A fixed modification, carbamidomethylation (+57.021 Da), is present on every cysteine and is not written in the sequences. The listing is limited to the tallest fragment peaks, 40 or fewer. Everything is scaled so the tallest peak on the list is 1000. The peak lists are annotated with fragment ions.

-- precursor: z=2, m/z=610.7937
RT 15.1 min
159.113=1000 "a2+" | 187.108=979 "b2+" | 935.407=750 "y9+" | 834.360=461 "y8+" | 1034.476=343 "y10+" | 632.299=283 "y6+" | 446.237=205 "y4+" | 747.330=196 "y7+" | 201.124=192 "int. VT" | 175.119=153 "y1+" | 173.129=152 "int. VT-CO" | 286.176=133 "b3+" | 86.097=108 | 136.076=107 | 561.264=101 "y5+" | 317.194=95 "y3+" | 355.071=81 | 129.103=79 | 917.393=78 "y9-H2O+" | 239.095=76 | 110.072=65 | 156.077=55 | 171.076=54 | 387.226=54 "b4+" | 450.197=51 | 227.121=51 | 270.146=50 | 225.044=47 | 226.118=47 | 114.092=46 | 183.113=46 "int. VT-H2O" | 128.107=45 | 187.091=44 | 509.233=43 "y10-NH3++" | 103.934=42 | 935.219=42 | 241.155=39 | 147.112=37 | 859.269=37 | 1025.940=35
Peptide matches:
#1 SVVTSDADEAAR - 99%
Theoretical neutral mass: 1219.5681 Da | Error: +3.9 ppm | Share of listed intensity explained: 81% | Bond coverage: 9 of 11 | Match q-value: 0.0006 | Cleavage: one end was not made by the enzyme | Order not fixed by the main ion series: S1-V2

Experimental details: The peptides come from proteins digested with trypsin. The peptide ions were fragmented by HCD.